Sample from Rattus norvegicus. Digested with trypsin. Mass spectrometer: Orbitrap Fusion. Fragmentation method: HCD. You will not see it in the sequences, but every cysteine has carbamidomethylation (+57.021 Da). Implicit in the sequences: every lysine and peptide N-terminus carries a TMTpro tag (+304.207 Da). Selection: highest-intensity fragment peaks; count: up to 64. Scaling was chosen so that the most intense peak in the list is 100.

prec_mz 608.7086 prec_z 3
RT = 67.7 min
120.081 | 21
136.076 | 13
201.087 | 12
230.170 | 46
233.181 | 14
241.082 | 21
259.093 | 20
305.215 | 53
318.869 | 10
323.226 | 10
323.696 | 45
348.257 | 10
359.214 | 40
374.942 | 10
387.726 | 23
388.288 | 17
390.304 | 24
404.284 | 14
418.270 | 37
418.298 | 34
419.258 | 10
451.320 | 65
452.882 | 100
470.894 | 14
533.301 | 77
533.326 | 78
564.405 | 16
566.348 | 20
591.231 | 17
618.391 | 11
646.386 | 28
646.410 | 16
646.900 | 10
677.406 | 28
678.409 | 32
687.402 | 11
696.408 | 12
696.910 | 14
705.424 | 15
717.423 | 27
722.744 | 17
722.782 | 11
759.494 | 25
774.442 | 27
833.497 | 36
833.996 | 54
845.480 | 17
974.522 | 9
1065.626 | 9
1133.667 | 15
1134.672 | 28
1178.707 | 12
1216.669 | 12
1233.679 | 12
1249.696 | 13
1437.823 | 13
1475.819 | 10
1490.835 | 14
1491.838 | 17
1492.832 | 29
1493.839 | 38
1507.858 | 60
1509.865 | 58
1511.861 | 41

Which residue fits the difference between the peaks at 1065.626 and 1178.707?
Taking the difference yields 113.081, in agreement with leucine or isoleucine (L/I), residue mass 113.084.

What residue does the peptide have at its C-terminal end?
Lysine (K).

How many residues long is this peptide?
Peptide length = 10 residues.

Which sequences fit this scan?
1. IDILTELRDK: very high, 99%

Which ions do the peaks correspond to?
305.215 [intact tag], 390.304 [a1], 418.270 [y4++], 418.298 [b1], 451.320 [y1], 533.326 [b2], 566.348 [y2], 646.410 [b3], 687.402 [b9++], 705.424 [y3-NH3], 759.494 [b4], 1065.626 [y6], 1178.707 [y7]

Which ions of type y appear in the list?
y1, y2, y4, y6 and y7.